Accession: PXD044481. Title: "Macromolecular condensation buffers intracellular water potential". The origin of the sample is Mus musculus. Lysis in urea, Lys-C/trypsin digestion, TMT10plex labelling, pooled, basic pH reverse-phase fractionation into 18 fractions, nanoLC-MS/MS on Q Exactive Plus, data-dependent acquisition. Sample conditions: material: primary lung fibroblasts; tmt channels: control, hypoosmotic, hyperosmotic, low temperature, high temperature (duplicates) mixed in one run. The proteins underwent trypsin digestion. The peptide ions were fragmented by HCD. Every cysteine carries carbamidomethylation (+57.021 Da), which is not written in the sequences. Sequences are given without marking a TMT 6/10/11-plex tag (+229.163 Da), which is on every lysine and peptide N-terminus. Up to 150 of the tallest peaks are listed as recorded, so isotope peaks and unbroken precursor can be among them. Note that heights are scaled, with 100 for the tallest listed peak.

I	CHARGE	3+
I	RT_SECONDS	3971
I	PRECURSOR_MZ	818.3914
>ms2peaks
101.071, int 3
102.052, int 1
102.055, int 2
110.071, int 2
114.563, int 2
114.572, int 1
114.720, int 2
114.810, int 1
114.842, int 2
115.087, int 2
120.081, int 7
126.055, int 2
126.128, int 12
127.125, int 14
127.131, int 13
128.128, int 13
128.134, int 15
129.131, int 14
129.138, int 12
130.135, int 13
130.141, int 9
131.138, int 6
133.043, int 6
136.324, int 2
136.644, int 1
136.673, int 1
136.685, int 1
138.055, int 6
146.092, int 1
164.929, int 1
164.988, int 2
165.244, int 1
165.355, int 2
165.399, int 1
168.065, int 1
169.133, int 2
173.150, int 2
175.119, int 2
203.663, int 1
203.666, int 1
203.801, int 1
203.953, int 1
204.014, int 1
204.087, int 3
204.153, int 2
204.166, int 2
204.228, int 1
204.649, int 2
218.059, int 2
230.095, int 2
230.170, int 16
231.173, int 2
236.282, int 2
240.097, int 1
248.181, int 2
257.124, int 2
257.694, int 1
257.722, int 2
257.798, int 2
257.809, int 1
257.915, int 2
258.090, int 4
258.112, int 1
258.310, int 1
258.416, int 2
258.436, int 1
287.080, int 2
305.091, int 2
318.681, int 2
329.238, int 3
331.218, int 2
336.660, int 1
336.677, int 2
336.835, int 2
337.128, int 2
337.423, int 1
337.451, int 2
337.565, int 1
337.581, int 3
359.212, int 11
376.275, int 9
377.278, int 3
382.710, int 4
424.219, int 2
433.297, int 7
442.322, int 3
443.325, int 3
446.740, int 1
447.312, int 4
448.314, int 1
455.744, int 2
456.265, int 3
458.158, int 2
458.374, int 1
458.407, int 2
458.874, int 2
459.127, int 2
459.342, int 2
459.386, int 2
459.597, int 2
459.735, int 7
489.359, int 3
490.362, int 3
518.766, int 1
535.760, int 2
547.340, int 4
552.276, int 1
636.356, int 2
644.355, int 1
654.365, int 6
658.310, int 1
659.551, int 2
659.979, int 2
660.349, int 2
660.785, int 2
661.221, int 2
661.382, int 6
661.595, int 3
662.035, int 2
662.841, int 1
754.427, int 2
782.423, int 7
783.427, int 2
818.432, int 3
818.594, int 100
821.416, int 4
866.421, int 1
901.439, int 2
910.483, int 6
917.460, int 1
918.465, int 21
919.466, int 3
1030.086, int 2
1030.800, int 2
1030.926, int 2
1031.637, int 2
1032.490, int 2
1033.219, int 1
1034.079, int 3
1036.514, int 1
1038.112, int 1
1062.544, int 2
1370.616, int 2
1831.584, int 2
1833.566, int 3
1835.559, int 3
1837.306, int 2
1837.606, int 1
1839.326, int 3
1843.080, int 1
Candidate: EPPTQQCGSSSFPCNNGK
Est. probability: 99%
Alternatives: n/a
Modifications: only the fixed ones
Explained intensity: 47%
Bond coverage: 11 of 17
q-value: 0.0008
Organism: Mus musculus
Order taken from the database: P3-T4, C7-F12
Explained peaks:
| m/z | ion |
|---|---|
| 101.07 | immonium Q |
| 102.06 | immonium E |
| 120.08 | immonium F |
| 126.13 | reporter ion |
| 127.13 | reporter ion |
| 127.13 | reporter ion |
| 128.13 | reporter ion |
| 128.13 | reporter ion |
| 129.13 | reporter ion |
| 129.14 | reporter ion |
| 130.14 | reporter ion |
| 130.14 | reporter ion |
| 131.14 | reporter ion |
| 133.04 | immonium C(cam) |
| 230.17 | cleaved tag |
| 231.17 | cleaved tag isotope |
| 287.08 | int(CGS-H2O) |
| 305.09 | int(CGS) |
| 331.22 | a1 |
| 359.21 | b1 |
| 376.28 | y1 |
| 377.28 | y1 isotope |
| 424.22 | int(PPTQ) |
| 433.30 | y2 |
| 456.27 | b2 |
| 459.74 | y6++ |
| 547.34 | y3 |
| 552.28 | int(PPTQQ) |
| 636.36 | b4-H2O |
| 644.36 | y4-NH3 |
| 654.37 | b4 |
| 661.38 | y4 |
| 754.43 | a5 |
| 782.42 | b5 |
| 783.43 | b5 isotope |
| 821.42 | y5 |
| 901.44 | y6-NH3 |
| 910.48 | b6 |
| 918.47 | y6 |
| 919.47 | y6 isotope |
| 1370.62 | b11-H2O |